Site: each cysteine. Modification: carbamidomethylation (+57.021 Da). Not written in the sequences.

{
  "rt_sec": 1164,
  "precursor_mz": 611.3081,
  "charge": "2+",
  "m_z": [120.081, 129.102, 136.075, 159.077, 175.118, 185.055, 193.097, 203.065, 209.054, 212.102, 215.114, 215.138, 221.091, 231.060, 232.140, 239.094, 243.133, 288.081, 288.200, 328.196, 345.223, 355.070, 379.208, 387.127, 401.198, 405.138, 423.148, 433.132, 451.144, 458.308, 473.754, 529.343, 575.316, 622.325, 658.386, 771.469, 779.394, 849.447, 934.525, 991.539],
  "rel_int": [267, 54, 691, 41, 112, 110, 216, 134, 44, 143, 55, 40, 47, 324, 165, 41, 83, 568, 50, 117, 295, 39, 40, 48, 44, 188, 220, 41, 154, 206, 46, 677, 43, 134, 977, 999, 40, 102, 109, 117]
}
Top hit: not identified
Precursor neutral mass: 1220.602 Da

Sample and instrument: Species in the dataset: Dictyostelium discoideum and Salmonella enterica subsp. enterica serovar Typhimurium str. 14028S. The sample: fraction: gel slice 7. Proteolytic enzyme: trypsin. Instrument and fragmentation method: Q Exactive, HCD.